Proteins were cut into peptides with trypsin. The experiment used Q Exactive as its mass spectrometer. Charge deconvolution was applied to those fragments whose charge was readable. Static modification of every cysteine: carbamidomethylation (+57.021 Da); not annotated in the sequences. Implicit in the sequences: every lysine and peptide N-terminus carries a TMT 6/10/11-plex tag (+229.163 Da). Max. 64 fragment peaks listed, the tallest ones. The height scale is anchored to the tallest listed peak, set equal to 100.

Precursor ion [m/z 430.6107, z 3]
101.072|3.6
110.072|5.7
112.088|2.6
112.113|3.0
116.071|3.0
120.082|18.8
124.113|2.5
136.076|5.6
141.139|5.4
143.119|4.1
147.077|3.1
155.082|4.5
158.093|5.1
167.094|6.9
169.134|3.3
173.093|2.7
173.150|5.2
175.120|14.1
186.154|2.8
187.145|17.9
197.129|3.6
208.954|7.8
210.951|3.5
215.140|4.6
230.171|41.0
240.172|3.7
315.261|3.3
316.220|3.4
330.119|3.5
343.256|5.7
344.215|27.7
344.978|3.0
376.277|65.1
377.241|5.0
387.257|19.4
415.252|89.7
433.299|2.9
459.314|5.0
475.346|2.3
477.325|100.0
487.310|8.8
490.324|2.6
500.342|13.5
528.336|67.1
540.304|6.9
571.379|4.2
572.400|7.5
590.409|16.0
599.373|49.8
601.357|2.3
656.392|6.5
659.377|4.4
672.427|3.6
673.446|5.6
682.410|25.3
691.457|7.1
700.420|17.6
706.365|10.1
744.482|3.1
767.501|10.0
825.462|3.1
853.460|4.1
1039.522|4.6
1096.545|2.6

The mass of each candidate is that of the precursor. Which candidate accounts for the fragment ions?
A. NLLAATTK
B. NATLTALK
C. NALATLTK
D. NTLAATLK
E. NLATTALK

C. In terms of matched b and y ions, the counts are 3 for A, 3 for B, 9 for C, 4 for D and 3 for E.

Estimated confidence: 99%
Fragment ions:
155.082: internal AT-H2O
173.093: internal AT
187.145: internal TL-CO
197.129: internal TL-H2O
215.140: internal TL
230.171: tag ion
316.220: a1
344.215: b1
376.277: y1
387.257: a2
415.252: b2
459.314: y2-H2O
477.325: y2
500.342: a3
528.336: b3
571.379: a4
572.400: y3-H2O
590.409: y3
599.373: b4
672.427: a5
673.446: y4-H2O
682.410: b5-H2O
691.457: y4
700.420: b5
744.482: y5-H2O